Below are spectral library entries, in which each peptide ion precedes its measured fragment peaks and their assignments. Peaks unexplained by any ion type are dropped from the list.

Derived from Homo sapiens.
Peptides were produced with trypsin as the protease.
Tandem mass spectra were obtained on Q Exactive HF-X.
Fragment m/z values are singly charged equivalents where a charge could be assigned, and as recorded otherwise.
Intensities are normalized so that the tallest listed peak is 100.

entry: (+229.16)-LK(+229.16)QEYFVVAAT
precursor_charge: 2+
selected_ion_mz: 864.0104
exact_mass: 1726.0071
x: [101.07, 102.05, 115.09, 120.07, 120.08, 136.08, 143.08, 171.11, 173.09, 191.10, 230.17, 242.15, 244.13, 258.11, 315.26, 343.25, 828.57, 957.61, 1092.68, 1120.68, 1239.75, 1267.75, 1366.81]
rel: [1, 2, 2, 1, 4, 6, 1, 2, 3, 2, 19, 1, 2, 1, 1, 2, 3, 24, 13, 45, 2, 100, 69]
ann: ["Q immonium", "y1-H2O", "internal-AA-CO", "y1", "F immonium", "Y immonium", "internal-AA", "internal-VA", "y2-H2O", "y2", "intact tag", "internal-VAA", "y3-H2O", "internal-QE", "a1", "b1", "b3", "b4", "a5", "b5", "a6", "b6", "b7"]
Conf.: firm

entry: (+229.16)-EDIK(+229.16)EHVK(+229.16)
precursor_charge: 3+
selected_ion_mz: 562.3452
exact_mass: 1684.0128
x: [110.07, 230.17, 359.21, 376.28, 474.24, 475.34, 587.32, 612.40, 944.58, 1045.63, 1073.62, 1098.70, 1182.69, 1210.68, 1211.79, 1309.75, 1326.81, 1685.01]
rel: [4, 17, 2, 14, 6, 3, 1, 3, 2, 2, 5, 1, 3, 6, 7, 2, 2, 100]
ann: ["H immonium", "intact tag", "b1", "y1", "b2", "y2", "b3", "y3", "b4", "a5", "b5", "y5", "a6", "b6", "y6", "b7", "y7", "precursor"]
Conf.: firm

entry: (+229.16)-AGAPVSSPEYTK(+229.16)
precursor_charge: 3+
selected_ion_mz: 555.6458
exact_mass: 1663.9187
x: [102.05, 136.08, 230.17, 266.15, 273.21, 284.16, 301.21, 314.14, 358.23, 376.28, 401.27, 429.27, 477.32, 526.32, 597.39, 625.39, 640.39, 684.42, 694.41, 712.42, 751.42, 769.43, 771.46, 781.44, 799.45, 866.48]
rel: [7, 27, 85, 8, 5, 3, 14, 3, 15, 47, 18, 100, 49, 22, 16, 23, 50, 3, 15, 12, 7, 18, 7, 7, 11, 20]
ann: ["E immonium", "Y immonium", "intact tag", "internal-PVS-H2O", "a1", "internal-PVS", "b1", "internal-SPE", "b2", "y1", "a3", "b3", "y2", "b4", "a5", "b5", "y3", "a6", "b6-H2O", "b6", "y4-H2O", "y4", "a7", "b7-H2O", "b7", "y5"]
Conf.: firm

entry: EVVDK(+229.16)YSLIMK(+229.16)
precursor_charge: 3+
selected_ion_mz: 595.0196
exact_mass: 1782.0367
x: [102.05, 104.05, 136.08, 187.11, 201.12, 211.11, 215.10, 229.12, 230.17, 233.09, 251.10, 310.18, 376.28, 425.20, 473.29, 493.33, 507.32, 521.33, 572.36, 590.35, 608.36, 620.40, 636.36, 723.39, 733.48, 735.42, 782.46, 800.47, 820.52, 983.58, 1032.56, 1050.56, 1340.84, 1455.86, 1554.93, 1783.06]
rel: [8, 2, 51, 2, 77, 7, 10, 26, 84, 3, 5, 6, 60, 2, 23, 5, 100, 7, 32, 6, 10, 65, 7, 7, 22, 8, 15, 7, 21, 6, 4, 4, 22, 13, 15, 13]
ann: ["a1", "M immonium", "Y immonium", "internal-VD-CO", "a2", "b2-H2O", "internal-VD", "b2", "intact tag", "internal-YS-H2O", "internal-YS", "b3-H2O", "y1", "b4-H2O", "internal-DK(+229.16)", "internal-K(+229.16)Y-CO", "y2", "internal-K(+229.16)Y", "internal-VDK(+229.16)", "internal-K(+229.16)YS-H2O", "internal-K(+229.16)YS", "y3", "internal-DK(+229.16)Y", "internal-DK(+229.16)YS", "y4", "internal-VDK(+229.16)Y", "b5-H2O", "b5", "y5", "y6", "b7-H2O", "b7", "y7", "y8", "y9", "precursor"]
Conf.: firm